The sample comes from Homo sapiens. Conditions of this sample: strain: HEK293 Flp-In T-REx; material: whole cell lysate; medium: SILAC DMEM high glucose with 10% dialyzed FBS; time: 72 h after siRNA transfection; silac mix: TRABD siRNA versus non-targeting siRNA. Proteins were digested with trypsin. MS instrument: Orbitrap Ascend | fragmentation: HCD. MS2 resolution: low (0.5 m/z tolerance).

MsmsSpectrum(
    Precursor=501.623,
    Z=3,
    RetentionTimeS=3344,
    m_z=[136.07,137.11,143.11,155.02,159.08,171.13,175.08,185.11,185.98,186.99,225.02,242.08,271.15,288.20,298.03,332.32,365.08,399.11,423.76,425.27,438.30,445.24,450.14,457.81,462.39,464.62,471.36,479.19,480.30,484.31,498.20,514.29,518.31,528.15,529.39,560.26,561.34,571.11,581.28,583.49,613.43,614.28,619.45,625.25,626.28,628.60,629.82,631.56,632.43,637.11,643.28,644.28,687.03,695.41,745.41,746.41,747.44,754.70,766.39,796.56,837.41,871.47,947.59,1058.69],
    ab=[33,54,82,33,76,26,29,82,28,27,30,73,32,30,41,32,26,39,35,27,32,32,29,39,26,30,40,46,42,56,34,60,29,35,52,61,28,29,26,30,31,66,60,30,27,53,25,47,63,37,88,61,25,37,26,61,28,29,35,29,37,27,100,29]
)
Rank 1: LQWQTTLGHAVLK[Label:13C(6)15N(2)] (99%)
Modifications: a heavy SILAC label on K13
Molecular formula: C63[13C]6H111N17[15N]2O18
Monoisotopic mass: 1501.8496 Da
Matched intensity: 25%
Backbone bonds with an ion: 8 of 12
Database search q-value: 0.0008
Protein: Cullin-4A (CUL4A, Q13619)
Protein positions: 567-579
Protein's organism: Homo sapiens
Precursor neutral mass: 1501.847 Da
Order not shown by the fragments: W3-Q4, G8-H9, A10-L12
Ion assignments: y(1)+ (155.02) | y(4)+ (438.30) | y(6)+ (632.43) | y(7)+ (745.41) | y(8)++ (423.76) | y(9)+ (947.59) | y(11)++ (631.56) | y(12)++ (695.41) | b(2)+ (242.08) | b(7)+ (871.47) | y(1)-H2O+ (137.11) | y(10)-NH3+ (1058.69) | b(2)-NH3+ (225.02) | W immonium (159.08)